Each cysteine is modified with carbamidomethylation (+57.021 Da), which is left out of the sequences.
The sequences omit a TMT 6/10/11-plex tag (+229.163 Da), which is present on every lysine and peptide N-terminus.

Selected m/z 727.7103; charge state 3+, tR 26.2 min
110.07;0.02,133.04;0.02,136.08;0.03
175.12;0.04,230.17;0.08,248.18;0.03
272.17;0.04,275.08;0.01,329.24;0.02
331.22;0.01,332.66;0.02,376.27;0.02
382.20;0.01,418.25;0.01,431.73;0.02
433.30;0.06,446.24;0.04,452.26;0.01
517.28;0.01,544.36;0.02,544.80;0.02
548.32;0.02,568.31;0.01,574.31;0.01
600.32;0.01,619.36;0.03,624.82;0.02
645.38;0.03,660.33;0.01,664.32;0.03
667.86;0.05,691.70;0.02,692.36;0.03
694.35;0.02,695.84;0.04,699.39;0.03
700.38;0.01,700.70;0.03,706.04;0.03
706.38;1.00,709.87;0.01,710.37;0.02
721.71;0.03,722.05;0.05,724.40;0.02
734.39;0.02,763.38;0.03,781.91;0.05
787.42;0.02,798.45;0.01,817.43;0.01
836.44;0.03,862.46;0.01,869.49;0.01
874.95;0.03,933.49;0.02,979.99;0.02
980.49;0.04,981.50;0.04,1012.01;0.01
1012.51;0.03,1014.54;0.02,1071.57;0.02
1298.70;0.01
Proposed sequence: TN(+0.98)AM(+15.99)VVACGGAVNVYRPR 99%
Calculated monoisotopic mass: 2180.1033 Da | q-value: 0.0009 | Species: Oceanidesulfovibrio marinus | Precursor neutral mass: 2180.109 Da
Marked peaks: 133.04 Imm-C(cam), 136.08 Imm-Y, 175.12 y1, 230.17 cleaved tag, 272.17 y2, 275.08 internal CGG, 331.22 b1, 418.25 a2, 446.24 b2, 452.26 y7++, 517.28 b3, 544.80 y10++, 574.31 y4-NH3, 600.32 b4-CH4SO, 624.82 y11++, 660.33 y12++, 664.32 b4, 699.39 b5-CH4SO, 706.38 p-CH4SO+++, 709.87 y13++, 710.37 y13++ 13C, 721.71 p-H2O+++, 722.05 p-H2O+++ 13C, 763.38 b5, 787.42 y6-NH3, 798.45 b6-CH4SO, 862.46 b6, 869.49 b7-CH4SO, 933.49 b7, 1014.54 y9-NH3, 1071.57 y10-NH3

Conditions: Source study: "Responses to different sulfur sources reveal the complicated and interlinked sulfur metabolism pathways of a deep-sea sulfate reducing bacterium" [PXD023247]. Biological source: Oceanidesulfovibrio marinus. Sample conditions: run type: fraction series; strain: CS1; material: cells. The proteins had been digested by trypsin. The measurements used Q Exactive Plus as the mass spectrometer and HCD for fragmentation.